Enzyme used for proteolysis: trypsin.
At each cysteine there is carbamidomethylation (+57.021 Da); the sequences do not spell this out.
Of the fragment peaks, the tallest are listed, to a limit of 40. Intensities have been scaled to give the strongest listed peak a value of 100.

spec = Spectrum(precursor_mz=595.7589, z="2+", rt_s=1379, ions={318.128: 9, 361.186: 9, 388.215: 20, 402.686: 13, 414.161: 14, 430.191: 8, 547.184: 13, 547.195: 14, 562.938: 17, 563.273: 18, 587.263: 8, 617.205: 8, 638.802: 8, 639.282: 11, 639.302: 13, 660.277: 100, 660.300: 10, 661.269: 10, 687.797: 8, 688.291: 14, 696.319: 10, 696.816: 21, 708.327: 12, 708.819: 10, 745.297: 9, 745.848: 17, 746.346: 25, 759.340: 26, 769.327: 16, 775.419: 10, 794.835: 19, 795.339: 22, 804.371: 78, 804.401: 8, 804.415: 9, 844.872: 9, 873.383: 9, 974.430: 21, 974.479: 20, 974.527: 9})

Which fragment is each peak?
m/z 660.277: y(4)+
m/z 759.340: y(5)+ +V
m/z 873.383: y(6)+ +N
m/z 974.430: y(7)+ +T
m/z 318.128: b(3)+ +TDT
m/z 414.161: b(4)-H2O+
m/z 430.191: internal DTNV

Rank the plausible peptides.
  TDTNVLY(ph)ER 99%